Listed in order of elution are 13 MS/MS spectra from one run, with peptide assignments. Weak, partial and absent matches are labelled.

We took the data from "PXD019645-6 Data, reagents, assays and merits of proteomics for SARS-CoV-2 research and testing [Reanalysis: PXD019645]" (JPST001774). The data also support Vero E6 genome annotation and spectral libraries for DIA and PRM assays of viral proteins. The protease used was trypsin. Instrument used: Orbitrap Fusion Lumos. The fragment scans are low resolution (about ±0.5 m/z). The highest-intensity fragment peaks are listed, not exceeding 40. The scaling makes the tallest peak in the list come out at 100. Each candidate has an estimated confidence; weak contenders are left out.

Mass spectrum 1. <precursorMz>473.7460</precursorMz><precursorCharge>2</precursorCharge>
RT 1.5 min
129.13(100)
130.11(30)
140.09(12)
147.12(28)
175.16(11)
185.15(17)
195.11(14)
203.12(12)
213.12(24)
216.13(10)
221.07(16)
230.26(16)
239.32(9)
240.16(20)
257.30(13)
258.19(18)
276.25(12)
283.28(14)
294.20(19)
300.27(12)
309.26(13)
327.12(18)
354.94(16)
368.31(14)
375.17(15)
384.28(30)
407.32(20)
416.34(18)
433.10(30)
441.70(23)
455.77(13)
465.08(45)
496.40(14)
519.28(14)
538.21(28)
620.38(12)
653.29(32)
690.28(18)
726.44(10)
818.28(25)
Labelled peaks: y1 +K (147.12), y2 +E (276.25), y6 (690.28), y7 +Q (818.28), b2 +GA (129.13), b3 +Q (257.30), y2-H2O (258.19), b3-NH3 (240.16), b7-H2O (653.29), prec-H2O^2 (465.08)
ID: GAQVVSEEK, speculative; KEEQVGEK, speculative
The fragments do not clearly separate these candidates.
Observed mass: 945.477 Da

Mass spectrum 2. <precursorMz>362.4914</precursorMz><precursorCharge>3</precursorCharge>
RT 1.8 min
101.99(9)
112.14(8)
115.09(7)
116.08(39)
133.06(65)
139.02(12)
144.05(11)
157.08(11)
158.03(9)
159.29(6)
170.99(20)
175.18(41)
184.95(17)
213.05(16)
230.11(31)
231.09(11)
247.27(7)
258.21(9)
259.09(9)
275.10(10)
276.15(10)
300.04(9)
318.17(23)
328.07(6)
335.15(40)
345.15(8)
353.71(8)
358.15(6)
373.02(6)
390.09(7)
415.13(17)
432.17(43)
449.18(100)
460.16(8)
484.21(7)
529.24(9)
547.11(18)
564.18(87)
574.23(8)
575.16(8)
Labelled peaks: none
ID: unidentified
Observed mass: 1084.452 Da

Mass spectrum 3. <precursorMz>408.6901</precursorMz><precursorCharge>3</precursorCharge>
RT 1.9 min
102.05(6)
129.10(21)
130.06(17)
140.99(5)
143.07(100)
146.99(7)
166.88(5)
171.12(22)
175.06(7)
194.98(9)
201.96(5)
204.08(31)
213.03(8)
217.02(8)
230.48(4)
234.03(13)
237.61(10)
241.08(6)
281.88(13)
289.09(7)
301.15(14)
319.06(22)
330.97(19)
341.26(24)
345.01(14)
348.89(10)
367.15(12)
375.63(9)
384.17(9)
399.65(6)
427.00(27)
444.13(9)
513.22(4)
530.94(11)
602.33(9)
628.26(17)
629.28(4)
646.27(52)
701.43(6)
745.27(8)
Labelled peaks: none
ID: unknown
Observed mass: 1223.048 Da

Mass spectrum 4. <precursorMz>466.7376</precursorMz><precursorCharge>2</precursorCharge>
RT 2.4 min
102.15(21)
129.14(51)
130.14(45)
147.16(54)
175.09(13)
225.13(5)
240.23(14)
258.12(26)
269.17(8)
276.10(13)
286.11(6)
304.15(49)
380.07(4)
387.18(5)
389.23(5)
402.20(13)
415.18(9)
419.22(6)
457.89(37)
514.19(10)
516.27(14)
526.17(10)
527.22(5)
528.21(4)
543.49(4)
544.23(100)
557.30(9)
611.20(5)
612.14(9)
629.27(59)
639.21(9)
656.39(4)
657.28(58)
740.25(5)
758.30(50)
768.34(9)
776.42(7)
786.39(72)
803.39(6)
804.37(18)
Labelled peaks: none
ID: none found
Observed mass: 931.461 Da

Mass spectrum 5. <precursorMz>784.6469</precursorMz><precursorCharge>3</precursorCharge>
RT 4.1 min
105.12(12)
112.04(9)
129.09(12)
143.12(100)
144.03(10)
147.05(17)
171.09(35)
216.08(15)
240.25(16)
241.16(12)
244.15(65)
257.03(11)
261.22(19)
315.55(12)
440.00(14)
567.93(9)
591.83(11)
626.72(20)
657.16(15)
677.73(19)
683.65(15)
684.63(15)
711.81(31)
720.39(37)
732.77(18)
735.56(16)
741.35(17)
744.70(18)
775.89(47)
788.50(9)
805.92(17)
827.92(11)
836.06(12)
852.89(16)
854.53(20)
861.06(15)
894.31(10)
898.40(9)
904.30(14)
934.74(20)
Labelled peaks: none
ID: unidentified
Observed mass: 2350.919 Da

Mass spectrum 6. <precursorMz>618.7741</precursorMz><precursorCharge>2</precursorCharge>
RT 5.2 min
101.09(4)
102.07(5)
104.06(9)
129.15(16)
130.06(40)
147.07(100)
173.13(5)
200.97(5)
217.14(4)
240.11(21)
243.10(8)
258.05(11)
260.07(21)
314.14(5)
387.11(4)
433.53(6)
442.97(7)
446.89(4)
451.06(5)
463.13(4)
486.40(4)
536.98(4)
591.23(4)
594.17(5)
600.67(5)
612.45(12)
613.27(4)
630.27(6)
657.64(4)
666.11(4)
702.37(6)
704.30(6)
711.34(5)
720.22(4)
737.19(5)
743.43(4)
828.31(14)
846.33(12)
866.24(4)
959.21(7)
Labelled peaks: y1 +Q (147.07), y2 +L (260.07), b2 +EQ (258.05), b3 +E (387.11), b5 +KD (630.27), b7 +SE (846.33), y1-H2O (129.15), y1-NH3 (130.06), y2-NH3 (243.10), y6-H2O (704.30), b2-H2O (240.11), b7-H2O (828.31), a1 (102.07), imm. M (104.06)
ID: EQEKDSEMLQ, good
Modifications: none; Bond coverage: 6 of 9; Observed mass: 1235.534 Da; Residues the ladder does not order: E1-Q2, K4-D5, S6-E7

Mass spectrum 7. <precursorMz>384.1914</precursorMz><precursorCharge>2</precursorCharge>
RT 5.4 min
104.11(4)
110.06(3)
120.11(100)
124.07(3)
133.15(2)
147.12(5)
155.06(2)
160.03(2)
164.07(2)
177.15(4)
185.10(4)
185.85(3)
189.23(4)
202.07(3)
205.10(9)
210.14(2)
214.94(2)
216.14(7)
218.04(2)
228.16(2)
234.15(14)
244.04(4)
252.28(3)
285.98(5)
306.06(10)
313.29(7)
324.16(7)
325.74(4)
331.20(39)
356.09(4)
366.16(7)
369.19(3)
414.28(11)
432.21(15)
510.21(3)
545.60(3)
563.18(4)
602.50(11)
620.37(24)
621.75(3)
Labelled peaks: y1 +K (147.12), y2 +S (234.15), y3 +P (331.20), y4 +T (432.21), y6 +GM (620.37), b2 +FG (205.10), y2-H2O (216.14), y4-H2O (414.28), a2 (177.15), imm. M (104.11)
ID: FGMTPSK, good
Modifications: none; Bond coverage: 6 of 6; Observed mass: 766.368 Da; Residues the ladder does not order: none

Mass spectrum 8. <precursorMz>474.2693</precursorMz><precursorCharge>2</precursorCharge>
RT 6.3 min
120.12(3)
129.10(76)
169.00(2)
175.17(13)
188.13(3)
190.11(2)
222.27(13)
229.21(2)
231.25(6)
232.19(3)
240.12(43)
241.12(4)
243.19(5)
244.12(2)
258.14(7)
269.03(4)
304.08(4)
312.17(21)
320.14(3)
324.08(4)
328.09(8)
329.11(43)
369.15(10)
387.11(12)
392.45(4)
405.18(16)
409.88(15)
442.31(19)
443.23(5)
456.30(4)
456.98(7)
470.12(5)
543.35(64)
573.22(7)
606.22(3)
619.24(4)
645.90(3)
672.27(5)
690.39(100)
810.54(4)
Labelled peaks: y1 +R (175.17), y2 +G (232.19), y3 +P (329.11), y4 +L (442.31), y5 +T (543.35), y6 +F (690.39), y7^2 +K (409.88), b2 +EK (258.14), b3 +F (405.18), b5 +TL (619.24), y3-NH3 (312.17), b2-H2O (240.12), b3-H2O (387.11), imm. F (120.12), y4 isotope (443.23)
ID: EKFTLPGR, firm
Modifications: none; Bond coverage: 7 of 7; Observed mass: 946.524 Da; Residues the ladder does not order: none

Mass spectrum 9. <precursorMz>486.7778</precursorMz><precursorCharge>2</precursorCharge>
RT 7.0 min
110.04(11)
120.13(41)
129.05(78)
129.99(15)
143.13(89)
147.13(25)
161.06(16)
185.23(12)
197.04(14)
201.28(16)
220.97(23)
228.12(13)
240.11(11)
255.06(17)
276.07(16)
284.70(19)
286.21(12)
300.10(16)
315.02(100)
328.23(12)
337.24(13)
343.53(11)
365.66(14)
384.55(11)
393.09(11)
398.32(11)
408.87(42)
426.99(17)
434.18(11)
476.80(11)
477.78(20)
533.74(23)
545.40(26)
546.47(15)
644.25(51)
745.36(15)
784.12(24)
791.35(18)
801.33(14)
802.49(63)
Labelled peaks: none
ID: no peptide assigned
Observed mass: 971.541 Da

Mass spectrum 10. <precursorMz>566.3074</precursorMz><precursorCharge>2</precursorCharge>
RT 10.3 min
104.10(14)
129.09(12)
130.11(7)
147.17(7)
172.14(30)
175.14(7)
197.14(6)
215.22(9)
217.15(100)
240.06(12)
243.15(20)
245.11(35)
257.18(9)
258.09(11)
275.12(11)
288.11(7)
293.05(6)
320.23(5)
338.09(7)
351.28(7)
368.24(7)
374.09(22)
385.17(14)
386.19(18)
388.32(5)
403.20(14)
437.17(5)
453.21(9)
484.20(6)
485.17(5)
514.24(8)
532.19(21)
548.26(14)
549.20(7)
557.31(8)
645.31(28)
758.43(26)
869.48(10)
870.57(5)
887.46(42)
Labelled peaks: y1 +K (147.17), y2 +Q (275.12), y3 +Q (403.20), y4 +E (532.19), y5 +L (645.31), y6 +I (758.43), y7 +E (887.46), b2 +ML (245.11), b3 +E (374.09), y1-H2O (129.09), y2-H2O (257.18), y2-NH3 (258.09), y3-H2O (385.17), y3-NH3 (386.19), y4-H2O (514.24), y7-H2O (869.48), a2 (217.15), prec-H2O^2 (557.31), y7-H2O isotope (870.57)
ID: MLEILEQQK, firm
Modifications: none; Bond coverage: 7 of 8; Observed mass: 1130.600 Da; Residues the ladder does not order: M1-L2

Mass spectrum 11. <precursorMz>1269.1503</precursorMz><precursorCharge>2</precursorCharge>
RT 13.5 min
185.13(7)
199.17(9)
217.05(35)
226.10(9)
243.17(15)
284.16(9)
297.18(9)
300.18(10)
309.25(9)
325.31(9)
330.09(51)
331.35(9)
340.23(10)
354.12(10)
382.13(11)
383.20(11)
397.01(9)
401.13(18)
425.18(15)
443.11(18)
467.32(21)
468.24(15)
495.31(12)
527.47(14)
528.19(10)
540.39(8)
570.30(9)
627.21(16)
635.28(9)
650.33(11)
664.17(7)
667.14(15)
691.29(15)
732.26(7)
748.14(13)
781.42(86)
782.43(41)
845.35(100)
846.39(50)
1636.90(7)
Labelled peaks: y7 (691.29), y8 +G (748.14), y9 +P (845.35), b2 +SE (217.05), b3 +I (330.09), b4 +L (443.11), b4-H2O (425.18), b7-H2O (664.17), y9 isotope (846.39)
ID: SEILAPAGVGLEAAGLQDPGPGAM(+15.99)TAK, tentative
Observed mass: 2536.286 Da

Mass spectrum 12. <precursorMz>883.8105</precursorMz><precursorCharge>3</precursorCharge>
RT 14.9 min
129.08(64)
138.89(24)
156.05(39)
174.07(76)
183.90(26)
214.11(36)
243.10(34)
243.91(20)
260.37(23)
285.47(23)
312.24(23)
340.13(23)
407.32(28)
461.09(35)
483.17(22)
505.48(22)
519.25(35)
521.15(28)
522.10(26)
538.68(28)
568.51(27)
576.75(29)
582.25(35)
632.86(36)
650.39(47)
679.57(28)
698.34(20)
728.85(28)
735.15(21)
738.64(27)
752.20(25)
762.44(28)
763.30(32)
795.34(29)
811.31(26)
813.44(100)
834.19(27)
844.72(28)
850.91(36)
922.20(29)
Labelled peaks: none
ID: unassigned
Observed mass: 2648.410 Da

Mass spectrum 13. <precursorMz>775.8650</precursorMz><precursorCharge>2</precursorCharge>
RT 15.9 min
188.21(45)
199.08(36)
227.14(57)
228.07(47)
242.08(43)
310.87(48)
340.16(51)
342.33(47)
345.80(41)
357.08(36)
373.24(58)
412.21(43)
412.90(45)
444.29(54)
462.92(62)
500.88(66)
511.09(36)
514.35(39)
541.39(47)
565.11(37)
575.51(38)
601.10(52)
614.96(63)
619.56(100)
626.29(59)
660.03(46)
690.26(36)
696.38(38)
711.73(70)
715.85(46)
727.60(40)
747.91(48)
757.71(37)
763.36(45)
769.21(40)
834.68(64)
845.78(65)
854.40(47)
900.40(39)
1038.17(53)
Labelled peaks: none
ID: no peptide assigned
Observed mass: 1549.715 Da